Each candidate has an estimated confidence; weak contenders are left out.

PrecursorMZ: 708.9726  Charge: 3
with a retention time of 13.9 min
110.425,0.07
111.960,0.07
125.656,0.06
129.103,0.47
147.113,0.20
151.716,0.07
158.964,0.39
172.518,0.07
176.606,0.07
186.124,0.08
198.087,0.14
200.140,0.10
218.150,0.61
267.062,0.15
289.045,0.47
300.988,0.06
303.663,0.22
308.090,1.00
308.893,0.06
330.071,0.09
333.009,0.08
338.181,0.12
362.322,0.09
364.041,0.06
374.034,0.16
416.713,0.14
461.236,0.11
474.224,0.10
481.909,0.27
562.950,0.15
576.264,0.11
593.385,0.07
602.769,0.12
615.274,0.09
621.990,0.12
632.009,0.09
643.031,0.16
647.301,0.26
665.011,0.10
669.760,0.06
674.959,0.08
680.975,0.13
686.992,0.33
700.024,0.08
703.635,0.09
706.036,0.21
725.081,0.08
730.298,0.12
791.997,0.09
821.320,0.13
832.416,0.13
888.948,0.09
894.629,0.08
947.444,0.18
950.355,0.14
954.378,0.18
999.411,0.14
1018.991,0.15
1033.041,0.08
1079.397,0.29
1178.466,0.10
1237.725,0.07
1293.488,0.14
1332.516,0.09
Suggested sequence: KGTGDC[+57.0215]SDEEVDGKADGADAK [high, 99%]
PTMs: carbamidomethylation on C6
Mass error: +2.2 ppm
Bonds covered: 10 of 20
From protein: Myosin-9 (Myh9, Q8VDD5)
Residues whose order the peaks leave open: K1-G2, T3-E9, G13-K14, G17-D19
Fragment matches: {"218.150": "y2", "129.103": "y1-H2O", "1079.397": "b10", "647.301": "y7", "147.113": "y1", "954.378": "b19++", "947.444": "y10", "950.355": "b9", "1293.488": "b12", "416.713": "y9++", "832.416": "y9", "576.264": "y6", "461.236": "y5", "200.140": "y2-H2O", "1178.466": "b11", "474.224": "y10++", "186.124": "b2"}

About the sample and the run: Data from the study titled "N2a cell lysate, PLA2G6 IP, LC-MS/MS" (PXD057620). The biological source of the sample is Mus musculus. Conditions of this sample: strain: N2a; material: cell lysate; treatment: PLA2G6 antibody pull-down; medium: DMEM with 10% fetal bovine serum; extract: co-immunoprecipitation, in-gel trypsin digest. Enzyme: trypsin. Instrument and fragmentation method: Q Exactive, HCD.